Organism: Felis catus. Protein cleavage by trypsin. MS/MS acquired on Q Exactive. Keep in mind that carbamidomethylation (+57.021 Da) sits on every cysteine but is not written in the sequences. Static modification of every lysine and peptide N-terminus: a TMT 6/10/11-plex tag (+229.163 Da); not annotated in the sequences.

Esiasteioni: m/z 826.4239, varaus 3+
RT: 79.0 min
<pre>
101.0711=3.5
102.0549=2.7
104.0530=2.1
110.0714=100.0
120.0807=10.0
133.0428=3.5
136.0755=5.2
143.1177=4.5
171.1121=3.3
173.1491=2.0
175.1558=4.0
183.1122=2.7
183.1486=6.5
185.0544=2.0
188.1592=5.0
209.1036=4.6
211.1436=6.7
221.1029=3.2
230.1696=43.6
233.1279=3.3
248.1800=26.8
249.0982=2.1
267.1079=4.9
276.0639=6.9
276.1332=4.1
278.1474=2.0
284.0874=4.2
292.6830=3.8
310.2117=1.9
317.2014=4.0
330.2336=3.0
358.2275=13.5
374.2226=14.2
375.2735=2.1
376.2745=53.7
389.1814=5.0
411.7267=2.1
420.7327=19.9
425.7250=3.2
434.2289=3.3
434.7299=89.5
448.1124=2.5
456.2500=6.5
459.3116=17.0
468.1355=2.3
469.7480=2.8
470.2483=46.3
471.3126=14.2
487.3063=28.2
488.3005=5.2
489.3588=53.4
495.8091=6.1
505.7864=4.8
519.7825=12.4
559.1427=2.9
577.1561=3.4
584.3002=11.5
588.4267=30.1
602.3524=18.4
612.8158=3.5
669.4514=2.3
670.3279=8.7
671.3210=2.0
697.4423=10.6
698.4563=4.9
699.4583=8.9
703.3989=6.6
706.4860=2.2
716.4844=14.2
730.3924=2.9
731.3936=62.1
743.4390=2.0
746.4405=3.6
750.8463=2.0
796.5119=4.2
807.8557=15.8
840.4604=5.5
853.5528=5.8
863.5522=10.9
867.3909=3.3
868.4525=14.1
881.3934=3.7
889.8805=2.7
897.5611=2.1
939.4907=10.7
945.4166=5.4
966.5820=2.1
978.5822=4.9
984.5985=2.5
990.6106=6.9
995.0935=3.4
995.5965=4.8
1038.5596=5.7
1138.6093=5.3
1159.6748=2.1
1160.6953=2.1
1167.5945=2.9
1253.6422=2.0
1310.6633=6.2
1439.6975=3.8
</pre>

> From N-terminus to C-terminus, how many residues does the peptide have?
Residue count: 17.

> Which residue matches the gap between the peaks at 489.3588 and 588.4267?
The residue matching the gap of 99.0679 is valine (V), residue mass 99.0684.

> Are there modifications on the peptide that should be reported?
Nope.

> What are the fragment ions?
y1 +K: 376.2745
y2 +L: 489.3588
y3 +V: 588.4267
y4 +Q: 716.4844
y5 +F: 863.5522
y6 +D: 978.5822
y7 +C: 1138.6093
y8 +D: 1253.6422
y9 +G: 1310.6633
y10 +E: 1439.6975
b1 +Q: 358.2275
b2 +L: 471.3126
b3 +M: 602.3524
b4 +E: 731.3936
b5 +H: 868.4525
b5++: 434.7299
b6 +A: 939.4907
b6++: 470.2483
b7 +V: 1038.5596
b7++: 519.7825
b8 +E: 1167.5945
b8++: 584.3002
b9++ +G: 612.8158
b10++ +D: 670.3279
b12++ +CD: 807.8557
b13++ +F: 881.3934
b14++ +Q: 945.4166
y4-NH3: 699.4583
b5-H2O++: 425.7250
a1: 330.2336
a4: 703.3989
a5: 840.4604
int(AV-CO): 143.1177
int(AV): 171.1121
int(HA): 209.1036
int(EH-H2O): 249.0982
int(EH): 267.1079
int(DC): 276.0639
int(FQ): 276.1332
int(GDCD): 448.1124
imm. Q: 101.0711
imm. E: 102.0549
imm. M: 104.0530
imm. H: 110.0714
imm. F: 120.0807
imm. C(cam): 133.0428
whole tag: 230.1696

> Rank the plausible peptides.
QLMEHAVEGDCDFQVLK (near certain, 99%)

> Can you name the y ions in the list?
y1, y2, y3, y4, y5, y6, y7, y8, y9 and y10.

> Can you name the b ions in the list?
b1, b2, b3, b4, b5, b6, b7, b8, b9, b10, b12, b13 and b14.

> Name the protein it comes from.
Alpha-2-HS-glycoprotein (AHSG, A0ABI7YYG7), residues 104 to 120.